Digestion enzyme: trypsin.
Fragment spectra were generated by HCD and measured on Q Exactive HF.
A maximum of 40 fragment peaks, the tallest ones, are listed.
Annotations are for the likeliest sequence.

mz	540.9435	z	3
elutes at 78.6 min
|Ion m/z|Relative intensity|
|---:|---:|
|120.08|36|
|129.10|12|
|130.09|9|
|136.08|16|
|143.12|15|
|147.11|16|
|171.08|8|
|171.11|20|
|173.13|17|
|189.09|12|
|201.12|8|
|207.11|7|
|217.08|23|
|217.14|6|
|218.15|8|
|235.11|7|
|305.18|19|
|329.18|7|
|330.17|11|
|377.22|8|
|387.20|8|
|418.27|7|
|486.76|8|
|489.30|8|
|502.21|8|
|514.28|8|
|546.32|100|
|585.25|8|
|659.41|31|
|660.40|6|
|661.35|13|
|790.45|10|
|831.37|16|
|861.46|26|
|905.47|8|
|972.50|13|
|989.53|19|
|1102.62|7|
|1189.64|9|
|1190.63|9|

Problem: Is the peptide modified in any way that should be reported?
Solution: No, nothing to report.

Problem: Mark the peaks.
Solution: 147.11 y1 +K, 218.15 y2 +A, 305.18 y3 +S, 418.27 y4 +L, 489.30 y5 +A, 546.32 y6 +G, 659.41 y7 +I, 790.45 y8 +M, 905.47 y9 +D, 217.08 b2 +SE, 330.17 b3 +L, 831.37 b8, 129.10 y1-H2O, 130.09 y1-NH3, 201.12 y2-NH3, 585.25 b6-H2O, 189.09 a2, 329.18 internal GALS

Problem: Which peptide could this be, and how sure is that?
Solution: SELTDGLDMIGALSAK (high, 99%)
Likely interfering peptide: IGIFSIQSLFHMVK, charge 3, m/z 540.64; its peaks: 171.11 b2, 377.22 y3, 514.28 y4, 661.35 y5, 861.46 y7, 989.53 y8, 1102.62 y9, 1189.64 y10